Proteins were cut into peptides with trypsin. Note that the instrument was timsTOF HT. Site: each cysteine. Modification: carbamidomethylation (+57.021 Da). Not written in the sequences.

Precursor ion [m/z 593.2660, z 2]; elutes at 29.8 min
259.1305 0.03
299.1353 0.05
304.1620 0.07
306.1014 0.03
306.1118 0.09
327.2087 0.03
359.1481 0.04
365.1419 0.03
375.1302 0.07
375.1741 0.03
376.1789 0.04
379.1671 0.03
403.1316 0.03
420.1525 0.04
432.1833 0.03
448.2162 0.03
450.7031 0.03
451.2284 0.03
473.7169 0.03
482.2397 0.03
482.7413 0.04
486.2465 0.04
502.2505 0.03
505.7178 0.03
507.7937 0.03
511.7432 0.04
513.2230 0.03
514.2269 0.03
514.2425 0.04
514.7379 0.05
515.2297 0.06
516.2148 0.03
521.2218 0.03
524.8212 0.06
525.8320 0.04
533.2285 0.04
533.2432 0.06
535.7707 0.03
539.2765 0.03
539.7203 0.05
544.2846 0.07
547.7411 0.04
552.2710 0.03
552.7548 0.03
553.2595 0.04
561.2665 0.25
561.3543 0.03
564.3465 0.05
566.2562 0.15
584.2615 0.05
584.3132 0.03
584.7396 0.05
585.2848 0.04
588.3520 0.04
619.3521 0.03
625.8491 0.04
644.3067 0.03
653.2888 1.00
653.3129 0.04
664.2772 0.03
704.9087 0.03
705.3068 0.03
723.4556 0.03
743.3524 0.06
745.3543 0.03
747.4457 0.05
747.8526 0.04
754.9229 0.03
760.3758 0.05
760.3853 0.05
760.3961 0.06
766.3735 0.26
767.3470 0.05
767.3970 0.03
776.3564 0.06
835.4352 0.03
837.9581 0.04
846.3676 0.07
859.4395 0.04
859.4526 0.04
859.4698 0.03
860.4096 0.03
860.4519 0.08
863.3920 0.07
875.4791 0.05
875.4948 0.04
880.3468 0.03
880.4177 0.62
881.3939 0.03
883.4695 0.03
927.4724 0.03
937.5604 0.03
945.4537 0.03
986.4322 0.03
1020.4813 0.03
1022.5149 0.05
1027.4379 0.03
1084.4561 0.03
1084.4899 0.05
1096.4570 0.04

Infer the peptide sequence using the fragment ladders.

For precursor m/z 593.2660 and charge 2+: neutral mass 1184.517 Da.

y fragments, read from the C-terminus, starting with one water and one proton (19.018):
y2 304.1620: +285.1442 = a gap that fits E + R, or V + W (order open)
y3 451.2284: +147.0664 = F
y4 566.2562: +115.0278 = D
y5 653.2888: +87.0326 = S
y6 766.3735: +113.0847 = L/I
y7 880.4177: +114.0442 = N
y8 1027.4379: +147.0202 = M(+15.99)
y9 1084.4561: +57.0182 = G
Subtract the last y ion from the whole peptide (MH+): 101.07 = T

b ions read from the N-terminal end; the starting point is a proton (1.007):
b 306.1118: +305.1045 = a stretch that the mass alone does not identify
b 420.1525: +114.0407 = N
b 533.2432: +113.0907 = L/I

Together the steps give TGM[Oxidation]NLSDF<gap 285.1442>, with each open stretch written as its mass. Any L could be I.

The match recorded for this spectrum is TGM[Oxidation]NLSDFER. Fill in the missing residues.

Gap 285.1442 -> ER (285.144)
Peptide mass: 1184.513 Da (calculated).

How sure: 99%
Peak annotations: 304.1620 -> y2, 306.1118 -> b3, 375.1741 -> y6-17^2+, 403.1316 -> b4-17, 420.1525 -> b4, 451.2284 -> y3, 505.7178 -> y8-17^2+, 514.2269 -> y8^2+, 515.2297 -> b5-18, 516.2148 -> b5-17, 533.2432 -> b5, 561.2665 -> parent-64^2+, 566.2562 -> y4, 584.2615 -> parent-18^2+, 584.7396 -> parent-17^2+, 653.2888 -> y5, 766.3735 -> y6, 863.3920 -> y7-17, 880.4177 -> y7, 1027.4379 -> y8, 1084.4561 -> y9